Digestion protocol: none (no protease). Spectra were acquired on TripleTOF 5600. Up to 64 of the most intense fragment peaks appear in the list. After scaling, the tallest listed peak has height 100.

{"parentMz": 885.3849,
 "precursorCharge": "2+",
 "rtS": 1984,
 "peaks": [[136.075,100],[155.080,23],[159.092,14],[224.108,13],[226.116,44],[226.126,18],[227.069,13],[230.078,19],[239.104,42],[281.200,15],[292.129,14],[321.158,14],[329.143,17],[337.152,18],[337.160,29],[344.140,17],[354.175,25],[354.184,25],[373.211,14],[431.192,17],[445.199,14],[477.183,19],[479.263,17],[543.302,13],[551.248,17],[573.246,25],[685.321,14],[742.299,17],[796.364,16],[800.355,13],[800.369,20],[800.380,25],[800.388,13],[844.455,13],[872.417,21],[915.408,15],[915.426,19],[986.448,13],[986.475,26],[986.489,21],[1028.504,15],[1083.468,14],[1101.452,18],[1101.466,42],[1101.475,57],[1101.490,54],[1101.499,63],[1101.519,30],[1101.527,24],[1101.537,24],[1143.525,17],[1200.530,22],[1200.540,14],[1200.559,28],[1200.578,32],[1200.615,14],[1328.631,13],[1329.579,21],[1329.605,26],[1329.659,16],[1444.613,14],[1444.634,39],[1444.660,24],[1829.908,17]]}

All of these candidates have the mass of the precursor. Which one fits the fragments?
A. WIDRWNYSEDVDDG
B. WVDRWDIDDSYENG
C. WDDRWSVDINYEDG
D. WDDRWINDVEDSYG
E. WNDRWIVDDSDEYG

WDDRWINDVEDSYG, listed as D.

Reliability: very high
Explained peaks: 239.104: y2, 573.246: b4, 872.417: b6, 986.448: b7, 1101.475: b8, 551.248: b8^2+, 1200.540: b9, 1329.579: b10, 1444.613: b11, 742.299: b5-NH3, 1083.468: b8-H2O, 329.143: internal NDV, 344.140: internal DVE, 136.075: imm(Y), 159.092: imm(W)